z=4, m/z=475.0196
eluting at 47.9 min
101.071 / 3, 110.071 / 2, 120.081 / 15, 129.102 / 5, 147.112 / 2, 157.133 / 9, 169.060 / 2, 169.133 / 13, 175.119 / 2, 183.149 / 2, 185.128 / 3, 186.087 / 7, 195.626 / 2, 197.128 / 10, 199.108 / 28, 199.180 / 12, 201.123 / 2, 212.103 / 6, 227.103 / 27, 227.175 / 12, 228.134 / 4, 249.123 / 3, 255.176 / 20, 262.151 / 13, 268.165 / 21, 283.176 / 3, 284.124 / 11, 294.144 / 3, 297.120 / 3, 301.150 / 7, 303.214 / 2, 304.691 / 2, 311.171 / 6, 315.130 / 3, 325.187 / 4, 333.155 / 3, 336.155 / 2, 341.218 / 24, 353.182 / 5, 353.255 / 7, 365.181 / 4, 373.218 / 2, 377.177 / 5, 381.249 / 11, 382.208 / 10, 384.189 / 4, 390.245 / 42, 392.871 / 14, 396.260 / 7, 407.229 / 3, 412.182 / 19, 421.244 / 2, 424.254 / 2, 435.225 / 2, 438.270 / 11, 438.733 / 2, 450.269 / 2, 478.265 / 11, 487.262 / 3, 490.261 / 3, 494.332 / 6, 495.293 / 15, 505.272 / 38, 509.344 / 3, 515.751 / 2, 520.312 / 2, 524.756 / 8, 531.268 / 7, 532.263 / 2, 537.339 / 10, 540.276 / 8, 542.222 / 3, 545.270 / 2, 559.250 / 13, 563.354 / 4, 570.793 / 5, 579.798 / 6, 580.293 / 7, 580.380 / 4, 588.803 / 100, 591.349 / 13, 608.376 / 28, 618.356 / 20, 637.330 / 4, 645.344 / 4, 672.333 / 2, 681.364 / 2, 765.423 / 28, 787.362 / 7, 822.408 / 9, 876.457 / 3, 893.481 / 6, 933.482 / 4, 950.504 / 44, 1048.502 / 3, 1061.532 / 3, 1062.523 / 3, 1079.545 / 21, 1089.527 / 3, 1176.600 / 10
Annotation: y1 +K (147.112); y2 +R (303.214); y3 +S (390.245); y3++ (195.626); y4 +D (505.272); y5 +I (618.356); y6 +F (765.423); y7 +Q (893.481); y8 +G (950.504); y9 +E (1079.545); y9++ (540.276); y10 +P (1176.600); y10++ (588.803); y10+++ (392.871); y11++ +I (645.344); y13+++ +VA (487.262); b2 +IL (227.175); b3 +N (341.218); b4 +P (438.270); b5 +V (537.339); b6 +A (608.376); y1-H2O (129.102); y3-NH3 (373.218); y7-NH3 (876.457); y7-NH3++ (438.733); y8-NH3 (933.482); y9-H2O (1061.532); y9-NH3 (1062.523); y9-H2O++ (531.268); y10-H2O++ (579.798); y10-NH3++ (580.293); b4-NH3 (421.244); b5-NH3 (520.312); b6-NH3 (591.349); a2 (199.180); a5 (509.344); a6 (580.380); internal AI-CO (157.133); internal PV-CO (169.133); internal AI (185.128); internal GQ (186.087); internal PV (197.128); internal PE-CO (199.108); internal NP (212.103); internal PE (227.103); internal LN (228.134); internal PVA (268.165); internal PEG (284.124); internal EGQ-H2O (297.120); internal NPV (311.171); internal EGQ (315.130); internal LNP (325.187); internal GQF (333.155); internal PVAI (381.249); internal NPVA (382.208); internal PEGQ (412.182); internal LNPV (424.254); internal PEGQF (559.250); internal PEGQFI (672.333); immonium Q (101.071); immonium F (120.081)
Call: ILNPVAIPEGQFIDSRK 0.99
Formula: C86H141N23O25; Error: +1.3 ppm; Protein's organism: Homo sapiens; Residues whose order the peaks leave open: none

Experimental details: The sample was obtained from Homo sapiens. Proteolytic enzyme: trypsin. The peptide ions were fragmented by HCD; the mass spectrometer was Q Exactive.